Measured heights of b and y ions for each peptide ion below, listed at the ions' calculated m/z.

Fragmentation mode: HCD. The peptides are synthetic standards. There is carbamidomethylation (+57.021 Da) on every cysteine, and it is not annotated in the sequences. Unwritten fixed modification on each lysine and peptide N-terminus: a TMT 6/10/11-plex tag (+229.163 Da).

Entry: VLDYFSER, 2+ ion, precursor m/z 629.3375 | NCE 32
175.119 48 y1
304.162 3 y2
329.239 28 b1
442.323 12 b2
538.262 6 y4
557.350 100 b3
701.325 96 y5
720.413 38 b4
816.352 15 y6
867.481 27 b5
929.436 37 y7
954.513 17 b6
1083.556 28 b7

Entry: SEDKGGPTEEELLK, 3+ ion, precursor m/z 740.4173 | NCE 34
317.202 11 b1
376.276 88 y1
446.245 16 b2
459.768 16 b4^2+
488.279 18 b5^2+
489.360 60 y2
516.790 48 b6^2+
561.272 91 b3
565.316 10 b7^2+
594.340 6 y8^2+
602.444 45 y3
615.840 24 b8^2+
680.361 57 b9^2+
731.486 33 y4
744.883 67 b10^2+
809.404 97 b11^2+
829.990 69 y11^2+
860.529 26 y5
865.946 52 b12^2+
887.504 11 y12^2+
918.530 3 b4
922.488 26 b13^2+
952.025 10 y13^2+
975.551 5 b5
989.572 11 y6
1032.573 100 b6
1090.619 3 y7
1187.672 7 y8
1244.694 3 y9
1301.715 6 y10

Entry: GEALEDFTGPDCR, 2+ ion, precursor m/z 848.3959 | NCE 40
175.119 19 y1
287.192 11 b1
335.150 100 y2
416.234 33 b2
450.177 1 y3
487.271 28 b3
547.229 3 y4
600.355 17 b4
604.251 6 y5
605.264 2 y10^2+
705.298 3 y6
729.398 11 b5
844.425 39 b6
852.367 17 y7
967.394 3 y8
991.493 4 b7
1092.541 2 b8
1149.562 1 b9
1280.558 1 y11
1361.642 1 b11

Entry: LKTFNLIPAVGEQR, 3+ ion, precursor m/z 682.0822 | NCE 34
175.119 9 y1
303.178 19 y2
343.254 6 b1
350.760 5 b2^2+
378.704 20 y7^2+
401.284 6 b3^2+
474.818 11 b4^2+
489.242 5 y4
531.839 65 b5^2+
588.381 100 b6^2+
644.923 61 b7^2+
659.347 4 y6
728.968 3 b9^2+
756.400 46 y7
778.502 1 b10^2+
851.496 2 y13^2+
869.484 3 y8
871.534 1 b12^2+
935.564 1 b13^2+
982.568 1 y9
1062.671 1 b5
1175.755 1 b6

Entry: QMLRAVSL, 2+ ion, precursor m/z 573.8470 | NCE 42
132.102 30 y1
219.134 56 y2
318.202 4 y3
358.229 87 b1
379.731 89 b4^2+
415.249 27 b5^2+
464.784 19 b6^2+
489.269 100 b2
508.300 22 b7^2+
545.341 20 y5
602.353 43 b3
658.425 13 y6
758.454 2 b4
789.465 26 y7

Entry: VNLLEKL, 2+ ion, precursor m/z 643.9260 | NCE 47
329.239 53 b1
443.282 100 b2
489.360 33 y2
556.366 55 b3
578.379 1 b6^2+
618.402 23 y3
669.450 27 b4
731.486 15 y4
798.492 18 b5
844.570 5 y5
958.613 6 y6

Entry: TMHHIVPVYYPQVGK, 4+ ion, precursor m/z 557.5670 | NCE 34
266.686 3 y3^2+
368.692 37 b4^2+
376.276 28 y1
379.242 34 y5^2+
425.234 44 b5^2+
433.297 100 y2
460.774 9 y6^2+
462.258 2 b2
474.768 82 b6^2+
523.294 9 b7^2+
532.366 71 y3
572.829 54 b8^2+
589.337 1 y13^3+
599.317 14 b3
640.366 21 y9^2+
654.360 48 b9^2+
660.424 12 y4
735.892 16 b10^2+
736.376 18 b4
757.477 19 y5
848.448 2 b12^2+
849.460 12 b5
920.540 2 y6
948.529 23 b6

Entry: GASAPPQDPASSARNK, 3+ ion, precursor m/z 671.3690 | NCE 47
287.192 24 b1
358.229 41 b2
359.232 6 y4^2+
376.276 14 y1
445.261 100 b3
446.264 15 y6^2+
490.319 20 y2
516.298 86 b4
530.309 29 y8^2+
613.351 7 b5
646.420 1 y3
804.489 2 y5
838.462 3 b7
891.521 3 y6
953.489 5 b8
962.558 3 y7
1059.611 33 y8
1174.638 2 y9
1399.749 2 y11
1496.802 1 y12

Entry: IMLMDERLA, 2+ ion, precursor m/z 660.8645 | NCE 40
203.139 9 y2
343.254 37 b1
359.240 24 y3
474.295 36 b2
488.283 100 y4
559.799 8 b7^2+
587.379 33 b3
603.310 3 y5
718.419 14 b4
734.350 4 y6
833.446 47 b5
847.434 5 y7
962.489 8 b6
978.475 14 y8